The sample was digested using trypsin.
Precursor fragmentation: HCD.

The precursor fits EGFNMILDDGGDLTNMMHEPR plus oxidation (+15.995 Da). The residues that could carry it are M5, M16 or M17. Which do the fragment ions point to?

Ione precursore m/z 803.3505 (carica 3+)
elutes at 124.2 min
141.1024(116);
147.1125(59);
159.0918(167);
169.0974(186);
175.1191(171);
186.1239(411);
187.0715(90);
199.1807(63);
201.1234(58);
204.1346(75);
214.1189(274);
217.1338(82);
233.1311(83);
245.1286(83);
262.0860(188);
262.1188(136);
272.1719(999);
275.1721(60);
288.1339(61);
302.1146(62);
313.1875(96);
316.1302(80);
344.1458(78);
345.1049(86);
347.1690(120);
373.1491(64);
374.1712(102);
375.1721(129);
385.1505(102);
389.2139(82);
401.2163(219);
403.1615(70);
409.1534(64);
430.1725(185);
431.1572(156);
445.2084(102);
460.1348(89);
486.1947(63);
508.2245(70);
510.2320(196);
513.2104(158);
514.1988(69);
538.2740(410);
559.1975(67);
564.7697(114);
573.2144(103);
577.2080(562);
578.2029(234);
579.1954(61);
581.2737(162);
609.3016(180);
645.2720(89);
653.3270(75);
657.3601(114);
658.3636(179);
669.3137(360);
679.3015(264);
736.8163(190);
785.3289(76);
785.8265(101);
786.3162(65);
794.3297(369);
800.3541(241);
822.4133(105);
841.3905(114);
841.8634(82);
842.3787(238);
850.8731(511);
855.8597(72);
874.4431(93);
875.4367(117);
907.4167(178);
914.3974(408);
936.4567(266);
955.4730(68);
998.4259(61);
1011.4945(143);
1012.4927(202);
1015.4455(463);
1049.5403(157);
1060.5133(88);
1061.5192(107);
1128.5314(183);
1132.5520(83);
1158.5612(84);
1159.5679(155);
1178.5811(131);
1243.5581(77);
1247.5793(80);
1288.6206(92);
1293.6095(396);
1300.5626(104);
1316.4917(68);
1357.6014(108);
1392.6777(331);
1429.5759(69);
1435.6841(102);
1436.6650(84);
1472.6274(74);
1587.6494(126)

The position is M5, as in EGFNM[+15.9949]ILDDGGDLTNMMHEPR. Placement on M5 fits y15 2+ at 850.8731, y7 at 914.3974 and y8 at 1015.4455; placement on M16 does not. y15 2+ at 850.8731, y7 at 914.3974 and y8 at 1015.4455 can be explained by M5 but not by M17.

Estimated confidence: high, 99%
Ions assigned:
175.1191  y1
272.1719  y2
401.2163  y3
538.2740  y4
669.3137  y5
800.3541  y6
914.3974  y7
1015.4455  y8
508.2245  y8 2+
1128.5314  y9
564.7697  y9 2+
1243.5581  y10
1357.6014  y12
679.3015  y12 2+
1472.6274  y13
736.8163  y13 2+
1587.6494  y14
794.3297  y14 2+
850.8731  y15 2+
907.4167  y16 2+
187.0715  b2
998.4259  y8-NH3
785.3289  y14-H2O 2+
841.8634  y15-H2O 2+
316.1302  b3-H2O
430.1725  b4-H2O
431.1572  b4-NH3
577.2080  b5-H2O
262.0860  internal NM[+15.9949]
262.1188  internal FN
344.1458  internal LDD
345.1049  internal DDGG
375.1721  internal NM[+15.9949]I
409.1534  internal FNM[+15.9949]
785.8265  y14-H2O 2+ iso1
Probable second peptide in the scan: APFEFGLGMTYNAGK, charge 2, m/z 801.89; its peaks: y1 147.1125, b2 169.0974, y2 204.1346, y3 275.1721, y4 389.2139, b4 445.2084, y6 653.3270, y8 841.3905, y10 1011.4945, y11 1158.5612